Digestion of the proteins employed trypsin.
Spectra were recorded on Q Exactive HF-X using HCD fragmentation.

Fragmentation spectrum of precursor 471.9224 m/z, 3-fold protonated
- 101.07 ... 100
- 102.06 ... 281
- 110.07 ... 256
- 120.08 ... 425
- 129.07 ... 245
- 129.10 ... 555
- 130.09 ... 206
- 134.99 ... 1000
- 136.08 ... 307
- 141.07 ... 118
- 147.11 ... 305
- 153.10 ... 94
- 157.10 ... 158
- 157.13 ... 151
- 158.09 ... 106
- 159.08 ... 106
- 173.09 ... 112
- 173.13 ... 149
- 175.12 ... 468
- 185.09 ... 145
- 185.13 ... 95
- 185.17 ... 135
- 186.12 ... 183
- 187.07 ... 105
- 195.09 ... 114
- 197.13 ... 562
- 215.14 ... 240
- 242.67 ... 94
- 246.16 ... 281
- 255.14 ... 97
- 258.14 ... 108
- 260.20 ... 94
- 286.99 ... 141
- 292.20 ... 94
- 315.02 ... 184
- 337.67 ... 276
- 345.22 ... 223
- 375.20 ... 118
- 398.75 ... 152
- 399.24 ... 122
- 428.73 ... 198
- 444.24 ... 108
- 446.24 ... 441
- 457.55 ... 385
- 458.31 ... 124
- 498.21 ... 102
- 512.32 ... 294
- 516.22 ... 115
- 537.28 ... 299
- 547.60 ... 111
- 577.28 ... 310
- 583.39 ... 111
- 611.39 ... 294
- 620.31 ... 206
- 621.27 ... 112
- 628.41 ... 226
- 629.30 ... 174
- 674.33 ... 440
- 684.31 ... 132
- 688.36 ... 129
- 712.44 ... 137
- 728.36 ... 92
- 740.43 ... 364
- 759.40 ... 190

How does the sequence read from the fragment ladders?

The neutral mass is 1412.745 Da for the 3+ precursor at m/z 471.9224.

With water plus a proton (19.018) as the starting point, the y ladder from the C-terminus reads:
y1 175.12: +156.10 = R
y2 246.16: +71.04 = A
y3 375.20: +129.04 = E
y4 446.24: +71.04 = A
y5 577.28: +131.04 = M
y6 674.33: +97.05 = P
Interval from the last y ion to the full peptide (MH+): 739.42 = a stretch of undetermined residues

For the b series, read from the N-terminus and start from a proton (1.007):
b? 512.32: +511.31 = a stretch of undetermined residues
b? 611.39: +99.07 = V
b? 740.43: +129.04 = E

That gives [511.31]VEPMAEAR; these steps do not settle the rest.

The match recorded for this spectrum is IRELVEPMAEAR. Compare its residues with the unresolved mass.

511.31 Da is IREL, whose residues add up to 511.312.
Peptide mass: 1412.745 Da (calculated).

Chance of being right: 99%
Ion assignments: 175.12 [y1] | 246.16 [y2] | 375.20 [y3] | 446.24 [y4] | 577.28 [y5] | 674.33 [y6] | 337.67 [y6++] | 512.32 [b4] | 611.39 [b5] | 740.43 [b6] | 158.09 [y1-NH3] | 583.39 [a5] | 712.44 [a6] | 102.06 [immonium E]